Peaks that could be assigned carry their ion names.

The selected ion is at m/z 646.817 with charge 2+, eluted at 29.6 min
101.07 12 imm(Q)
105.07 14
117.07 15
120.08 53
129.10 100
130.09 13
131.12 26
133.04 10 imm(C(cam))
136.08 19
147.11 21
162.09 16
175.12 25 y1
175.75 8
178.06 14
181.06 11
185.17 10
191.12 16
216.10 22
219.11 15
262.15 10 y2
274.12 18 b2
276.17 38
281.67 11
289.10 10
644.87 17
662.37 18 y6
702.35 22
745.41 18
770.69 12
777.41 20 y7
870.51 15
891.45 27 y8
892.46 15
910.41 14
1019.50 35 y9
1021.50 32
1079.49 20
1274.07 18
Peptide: LC[Carbamidomethyl]QNDSSILSR
Conf.: firm
Molecular formula: C51H89N17O20S
Backbone bonds with an ion: 6 of 10
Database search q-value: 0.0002
Source protein: DUF218 domain-containing protein (CAALFM_C105100WA, A0A1D8PDG2)
Protein positions: 90-100
Neutral mass: 1291.619 Da
Residues the ladder does not order: L1-C2, S6-L9

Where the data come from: Material from Candida albicans was analysed. Experimental condition: strain: T0; genotype: wild type; material: cells; medium: YPD; time: exponential phase (OD 1.0-1.5). Digestion was done with trypsin. The mass spectrometer used for acquisition was Q Exactive.